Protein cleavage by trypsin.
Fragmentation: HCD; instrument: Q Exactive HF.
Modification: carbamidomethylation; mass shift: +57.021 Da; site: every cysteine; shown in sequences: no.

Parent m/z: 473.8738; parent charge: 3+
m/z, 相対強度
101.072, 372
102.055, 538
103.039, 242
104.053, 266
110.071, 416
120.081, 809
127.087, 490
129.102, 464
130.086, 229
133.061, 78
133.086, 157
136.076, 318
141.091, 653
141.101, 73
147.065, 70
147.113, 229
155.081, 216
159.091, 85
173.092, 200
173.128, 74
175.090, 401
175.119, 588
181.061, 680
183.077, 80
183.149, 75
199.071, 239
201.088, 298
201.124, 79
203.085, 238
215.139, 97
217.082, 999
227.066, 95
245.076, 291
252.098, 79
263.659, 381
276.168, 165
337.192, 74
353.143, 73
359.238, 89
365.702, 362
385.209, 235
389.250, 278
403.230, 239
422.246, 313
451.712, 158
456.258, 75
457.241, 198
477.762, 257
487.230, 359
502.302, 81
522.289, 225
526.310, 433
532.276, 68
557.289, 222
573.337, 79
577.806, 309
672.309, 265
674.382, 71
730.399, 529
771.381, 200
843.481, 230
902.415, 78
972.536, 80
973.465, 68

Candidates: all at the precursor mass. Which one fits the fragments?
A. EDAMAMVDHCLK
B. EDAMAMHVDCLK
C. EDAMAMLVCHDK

Choose A, EDAMAMVDHCLK.

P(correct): 99%
Fragment matches: 147.11 -> y1 +K; 557.29 -> y4 +HCL; 672.31 -> y5 +D; 771.38 -> y6 +V; 902.42 -> y7 +M; 451.71 -> y7(2+); 973.47 -> y8 +A; 487.23 -> y8(2+); 245.08 -> b2 +ED; 129.10 -> y1-H2O; 130.09 -> y1-NH3; 227.07 -> b2-H2O; 102.06 -> a1; 217.08 -> a2; 104.05 -> imm. M; 110.07 -> imm. H